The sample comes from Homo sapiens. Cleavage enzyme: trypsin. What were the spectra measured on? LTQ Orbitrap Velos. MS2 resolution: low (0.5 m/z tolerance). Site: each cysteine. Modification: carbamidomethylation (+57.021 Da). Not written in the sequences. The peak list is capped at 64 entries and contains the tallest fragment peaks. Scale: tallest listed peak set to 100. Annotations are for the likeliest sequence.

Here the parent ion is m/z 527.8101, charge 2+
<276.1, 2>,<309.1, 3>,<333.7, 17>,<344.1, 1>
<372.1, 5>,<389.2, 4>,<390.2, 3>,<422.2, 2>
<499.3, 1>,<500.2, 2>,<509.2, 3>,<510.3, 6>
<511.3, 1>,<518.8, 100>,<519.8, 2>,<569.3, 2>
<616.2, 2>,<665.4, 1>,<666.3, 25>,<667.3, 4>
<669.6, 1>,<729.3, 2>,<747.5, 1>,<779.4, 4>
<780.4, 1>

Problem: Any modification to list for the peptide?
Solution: Yes, this peptide carries a heavy SILAC label on R8.

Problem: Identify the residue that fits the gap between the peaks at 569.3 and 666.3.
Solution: Gap 97.0: proline (P), residue mass 97.1.

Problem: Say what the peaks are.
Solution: parent-H2O++ 518.8 | y_5+ 666.3 | y_5++ 333.7 | b_3-NH3+ 372.1 | y_5+ isotope 667.3 | y_6+ 779.4 | b_3+ 389.2 | y_2+ 309.1 | y_4+ 569.3 | y_3+ 422.2 | b_5-NH3+ 616.2 | y_6+ isotope 780.4

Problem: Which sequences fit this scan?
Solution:
1. QFLPFLQR(+6.02) (99%)

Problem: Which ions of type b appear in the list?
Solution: b3.

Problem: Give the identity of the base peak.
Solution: The peak at m/z 518.8 is the ion parent-H2O++, which here means the whole peptide after loss of water.

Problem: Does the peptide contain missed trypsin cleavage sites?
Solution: There are none.